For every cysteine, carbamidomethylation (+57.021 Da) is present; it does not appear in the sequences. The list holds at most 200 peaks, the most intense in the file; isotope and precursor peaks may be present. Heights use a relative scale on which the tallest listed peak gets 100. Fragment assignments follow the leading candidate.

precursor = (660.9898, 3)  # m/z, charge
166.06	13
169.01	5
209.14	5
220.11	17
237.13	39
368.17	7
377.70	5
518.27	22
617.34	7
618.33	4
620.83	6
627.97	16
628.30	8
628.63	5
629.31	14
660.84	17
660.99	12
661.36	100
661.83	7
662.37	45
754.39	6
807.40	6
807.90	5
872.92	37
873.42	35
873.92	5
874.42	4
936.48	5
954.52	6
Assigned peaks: y6 at 518.27 | y7 at 617.34 | y8 at 754.39 | y8^2 at 377.70 | y13^2 at 620.83 | y16^2 at 807.40 | y17^2 at 872.92 | y18^3 at 627.97 | b2 at 237.13 | b3 at 368.17 | a2 at 209.14 | precursor^3 at 660.99 | y18^3 M+1 at 628.30 | y18^3 M+2 at 628.63 | y16^2 M+1 at 807.90 | y17^2 M+1 at 873.42 | y17^2 M+2 at 873.92 | y17^2 M+3 at 874.42
Best hit: VHMEEDTGKSLHVGGATGR - 0.90
Formula: C81H133N27O29S
Error: -0.4 ppm
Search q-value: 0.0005
Species: Frankia alni

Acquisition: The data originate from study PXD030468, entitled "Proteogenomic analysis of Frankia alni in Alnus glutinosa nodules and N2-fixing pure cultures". The biological material was derived from Frankia alni. Sample details: strain: ACN14a. Proteins were digested with trypsin. These spectra were measured on Q Exactive HF.